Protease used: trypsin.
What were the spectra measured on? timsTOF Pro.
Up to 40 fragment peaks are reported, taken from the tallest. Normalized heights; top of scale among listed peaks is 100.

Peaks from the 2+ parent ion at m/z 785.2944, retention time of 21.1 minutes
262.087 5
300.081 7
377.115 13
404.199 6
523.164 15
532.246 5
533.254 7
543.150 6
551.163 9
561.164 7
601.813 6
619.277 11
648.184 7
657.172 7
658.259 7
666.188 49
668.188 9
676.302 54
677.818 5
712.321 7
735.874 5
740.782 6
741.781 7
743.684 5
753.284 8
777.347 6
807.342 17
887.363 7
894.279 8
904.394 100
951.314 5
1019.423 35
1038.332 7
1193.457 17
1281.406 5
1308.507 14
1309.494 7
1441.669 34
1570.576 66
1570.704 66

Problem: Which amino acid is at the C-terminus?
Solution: Arginine, symbol R.

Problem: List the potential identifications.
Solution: SC(+71.04)DC(+71.04)DPMGSQDGGR, 99%

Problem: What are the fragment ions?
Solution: y9 = 904.394, y7 = 676.302, b5 = 666.188, y10 = 1019.423, y11 = 1193.457, y8 = 807.342, a4 = 523.164, y12 = 1308.507, b3 = 377.115, y6 = 619.277, b4 = 551.163, b7 = 894.279, y9-NH3 = 887.363, b9 = 1038.332, y13(2+) = 741.781, b5-H2O = 648.184, b8 = 951.314, b2 = 262.087, y5 = 532.246, b11 = 1281.406

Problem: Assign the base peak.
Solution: For m/z 904.394, the assignment is y9: the last 9 residues (PMGSQDGGR), charge 1+.